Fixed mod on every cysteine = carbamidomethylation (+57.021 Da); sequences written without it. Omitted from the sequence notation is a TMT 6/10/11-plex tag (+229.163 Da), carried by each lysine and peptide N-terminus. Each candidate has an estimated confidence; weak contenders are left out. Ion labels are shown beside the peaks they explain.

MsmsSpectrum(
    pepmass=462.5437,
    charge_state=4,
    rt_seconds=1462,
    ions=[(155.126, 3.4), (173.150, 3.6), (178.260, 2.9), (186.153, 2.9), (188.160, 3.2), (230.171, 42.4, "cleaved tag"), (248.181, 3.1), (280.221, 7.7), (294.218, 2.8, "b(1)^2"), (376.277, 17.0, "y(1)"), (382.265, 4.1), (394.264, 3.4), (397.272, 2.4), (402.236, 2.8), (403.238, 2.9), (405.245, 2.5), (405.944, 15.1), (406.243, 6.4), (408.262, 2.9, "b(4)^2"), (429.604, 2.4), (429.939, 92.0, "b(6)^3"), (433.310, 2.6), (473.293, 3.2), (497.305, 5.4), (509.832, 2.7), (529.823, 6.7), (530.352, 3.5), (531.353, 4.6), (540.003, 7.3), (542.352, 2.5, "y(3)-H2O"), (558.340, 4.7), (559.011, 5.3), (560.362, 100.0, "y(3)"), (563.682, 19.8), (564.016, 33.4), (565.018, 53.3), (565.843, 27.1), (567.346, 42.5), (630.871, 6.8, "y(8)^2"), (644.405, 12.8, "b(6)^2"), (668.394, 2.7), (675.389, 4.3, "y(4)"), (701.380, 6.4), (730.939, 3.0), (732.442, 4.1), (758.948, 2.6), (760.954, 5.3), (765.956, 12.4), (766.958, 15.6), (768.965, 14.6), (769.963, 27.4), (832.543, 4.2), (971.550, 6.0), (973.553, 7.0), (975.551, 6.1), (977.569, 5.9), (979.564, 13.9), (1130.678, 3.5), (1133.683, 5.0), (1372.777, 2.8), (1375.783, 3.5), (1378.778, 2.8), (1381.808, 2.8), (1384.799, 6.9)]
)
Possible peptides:
#1 KGGNKDPSK: high
Modified residues: only the fixed ones
Theoretical neutral mass: 1846.1448 Da
Precursor error: +0.5 ppm
Intensity explained: 38%
Bond coverage: 5 of 8
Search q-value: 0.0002
Species: Cricetulus griseus
Precursor neutral mass: 1846.146 Da

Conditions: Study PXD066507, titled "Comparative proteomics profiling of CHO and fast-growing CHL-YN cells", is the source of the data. The sample derives from Cricetulus griseus. Sample details: tmt channels: CHO-K1-IgG cells, CHL-YN-IgG cells, lung tissue (triplicates); fraction: 24. enzyme=trypsin. Which instrument and fragmentation? Orbitrap Fusion Lumos and HCD.